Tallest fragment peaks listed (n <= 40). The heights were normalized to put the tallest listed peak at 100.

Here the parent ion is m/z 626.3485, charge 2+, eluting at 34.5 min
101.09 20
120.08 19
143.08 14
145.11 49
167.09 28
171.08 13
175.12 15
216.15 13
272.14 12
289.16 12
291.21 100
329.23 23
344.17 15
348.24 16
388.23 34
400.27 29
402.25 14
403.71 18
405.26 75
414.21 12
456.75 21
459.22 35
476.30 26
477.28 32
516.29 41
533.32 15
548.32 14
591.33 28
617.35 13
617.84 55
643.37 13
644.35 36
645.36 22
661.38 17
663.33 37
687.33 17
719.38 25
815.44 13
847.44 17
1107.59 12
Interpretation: [+144.1021]-FLE[+57.0215]QQNK[+144.1021], 70%
Fragment annotation:
101.09 20 unknown
120.08 19 immonium F
143.08 14 unknown
145.11 49 whole tag
167.09 28 unknown
171.08 13 unknown
175.12 15 unknown
216.15 13 unknown
272.14 12 unknown
289.16 12 unknown
291.21 100 y1
329.23 23 unknown
344.17 15 unknown
348.24 16 unknown
388.23 34 y2-NH3
400.27 29 unknown
402.25 14 unknown
403.71 18 unknown
405.26 75 b2
414.21 12 unknown
456.75 21 unknown
459.22 35 unknown
476.30 26 unknown
477.28 32 unknown
516.29 41 y3-NH3
533.32 15 y3
548.32 14 unknown
591.33 28 b3
617.35 13 parent-H2O^2
617.84 55 parent-NH3^2
643.37 13 unknown
644.35 36 y4-NH3
645.36 22 unknown
661.38 17 y4
663.33 37 unknown
687.33 17 unknown
719.38 25 b4
815.44 13 unknown
847.44 17 b5
1107.59 12 unknown

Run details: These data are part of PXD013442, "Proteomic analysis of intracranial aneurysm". Origin (species): Homo sapiens. Recorded for this sample: material: brain vessel tissue; groups in itraq mix: control and three intracranial aneurysm subgroups (pooled). Enzymatic digestion was performed using trypsin. The fragmentation method was HCD, and the measurements were made on LTQ Orbitrap.